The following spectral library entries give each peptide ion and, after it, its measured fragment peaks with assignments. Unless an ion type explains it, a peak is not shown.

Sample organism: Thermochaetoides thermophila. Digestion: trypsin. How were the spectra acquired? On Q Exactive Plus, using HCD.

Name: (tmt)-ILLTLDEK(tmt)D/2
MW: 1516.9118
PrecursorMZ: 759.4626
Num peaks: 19
230.1696 100 tag ion
315.2583 39 a1
343.2531 70 b1
456.3371 54 b2
491.3009 24 y2
569.4211 38 b3
620.3436 50 y3
670.4695 19 b4
692.9429 23 b8++
735.3708 29 y4
750.4572 16 precursor-H2O++
750.9576 18 precursor-H2O++ M+1
783.5510 11 b5
848.4560 23 y5
898.5797 43 b6
949.5018 47 y6
1027.6226 12 b7
1062.5867 39 y7
1175.6703 57 y8
Confidence: 99%

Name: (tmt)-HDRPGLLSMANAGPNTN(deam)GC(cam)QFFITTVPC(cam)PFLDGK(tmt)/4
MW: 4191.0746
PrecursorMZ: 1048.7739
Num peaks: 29
120.0805 20 imm F
230.0950 8 internal PC(cam)-CO
230.1694 12 tag ion
258.0898 14 internal PC(cam)
376.2741 9 y1
433.2960 32 y2
482.2547 5 b2
533.2832 5 y7++
548.3235 18 y3
581.8087 7 y8++
654.3581 6 b10++
661.4069 12 y4
711.3789 13 b11++
746.8984 18 b12++
775.4108 25 b13++
823.7245 16 b21+++
880.9554 19 b15++
922.9749 7 b16-NH3++
931.4807 15 b16++
988.9908 24 b17++
1017.5012 12 b18++
1065.5587 6 y7
1097.5166 8 b19++
1153.0392 6 b20-NH3++
1161.5388 15 b20++
1162.6118 100 y8
1235.0809 20 b21++
1308.6100 14 b22++
1457.2032 6 b25-H2O++
Confidence: 98%

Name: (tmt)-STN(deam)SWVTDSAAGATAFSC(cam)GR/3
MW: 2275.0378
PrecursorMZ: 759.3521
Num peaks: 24
159.0912 15 imm W
175.1186 12 y1
217.0813 7 internal TN(deam)
230.1696 19 tag ion
479.2019 19 y4
533.2755 33 b3
620.3077 39 b4
626.2703 40 y5
697.3076 34 y6
778.3923 13 a5
788.3764 10 b5-H2O
798.3549 55 y7
806.3868 100 b5
869.3911 24 y8
877.4619 10 a6
905.4552 84 b6
908.4000 11 y9-H2O
926.4135 93 y9
997.4506 60 y10
1006.5047 10 b7
1068.4863 15 y11
1121.5298 11 b8
1155.5167 13 y12
1190.5510 11 b9-H2O
Confidence: 95%